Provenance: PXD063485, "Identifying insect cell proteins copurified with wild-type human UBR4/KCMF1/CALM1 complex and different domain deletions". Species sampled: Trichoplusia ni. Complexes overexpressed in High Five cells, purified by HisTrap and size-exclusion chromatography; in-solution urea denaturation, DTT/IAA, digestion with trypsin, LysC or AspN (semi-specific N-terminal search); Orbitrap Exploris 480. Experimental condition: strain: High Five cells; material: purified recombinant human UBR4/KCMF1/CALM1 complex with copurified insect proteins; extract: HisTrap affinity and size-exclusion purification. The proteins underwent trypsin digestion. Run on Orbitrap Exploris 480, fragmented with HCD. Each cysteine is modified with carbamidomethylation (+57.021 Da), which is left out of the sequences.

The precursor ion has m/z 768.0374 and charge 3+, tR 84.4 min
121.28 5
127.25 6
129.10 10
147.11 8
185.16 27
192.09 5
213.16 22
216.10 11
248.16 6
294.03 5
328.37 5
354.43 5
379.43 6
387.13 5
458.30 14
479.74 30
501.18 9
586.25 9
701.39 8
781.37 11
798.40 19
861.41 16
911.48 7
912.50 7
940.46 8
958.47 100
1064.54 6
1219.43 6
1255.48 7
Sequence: VLINDENLSTNMPCENPLTK - fairly confident, 90%
Monoisotopic mass: 2301.0981 Da
Mass error: -3.3 ppm
Bonds covered: 9 of 19
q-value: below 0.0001
Source protein: Ataxin-10 (LOC113491816, A0A7E5V937)
Order not fixed by the main ion series: V1-L2, I3-N7, S9-M12, E15-N16, P17-L18
Fragment matches:
958.47,y8
479.74,y8^2
185.16,a2
213.16,b2
798.40,b7
861.41,y7
458.30,y4
216.10,internal TN
781.37,b7-17
129.10,y1-18
501.18,internal PCEN
701.39,y6
147.11,y1
940.46,y8-18
911.48,b8
248.16,y2
387.13,internal PCE